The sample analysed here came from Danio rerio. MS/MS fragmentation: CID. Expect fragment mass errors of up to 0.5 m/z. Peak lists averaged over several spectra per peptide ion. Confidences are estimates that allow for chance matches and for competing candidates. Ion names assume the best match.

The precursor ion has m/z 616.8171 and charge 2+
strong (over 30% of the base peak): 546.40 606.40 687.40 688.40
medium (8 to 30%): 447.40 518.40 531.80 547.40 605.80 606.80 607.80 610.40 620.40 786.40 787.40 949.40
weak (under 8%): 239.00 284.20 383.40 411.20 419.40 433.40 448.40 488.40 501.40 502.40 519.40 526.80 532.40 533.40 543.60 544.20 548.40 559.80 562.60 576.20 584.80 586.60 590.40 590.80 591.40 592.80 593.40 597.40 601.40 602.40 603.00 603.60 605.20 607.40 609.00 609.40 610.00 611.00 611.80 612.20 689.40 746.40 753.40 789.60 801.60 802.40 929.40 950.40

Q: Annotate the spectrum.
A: 590.40 is y5, 687.40 is y6 +P, 786.40 is y7 +V, 949.40 is y8 +Y, 531.80 is y9^2 +L, 284.20 is b3 +AVL, 447.40 is b4 +Y, 546.40 is b5 +V, 518.40 is a5, 448.40 is b4+i, 547.40 is b5+i, 688.40 is y6+i, 787.40 is y7+i, 950.40 is y8+i

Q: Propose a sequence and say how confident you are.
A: AVLYVPGNDER [0.99]

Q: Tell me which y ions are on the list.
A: y5, y6, y7, y8 and y9.

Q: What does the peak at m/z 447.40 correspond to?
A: m/z 447.40 is identified as b4, representing the first 4 residues (AVLY), charge 1+.

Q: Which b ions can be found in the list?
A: b3, b4 and b5.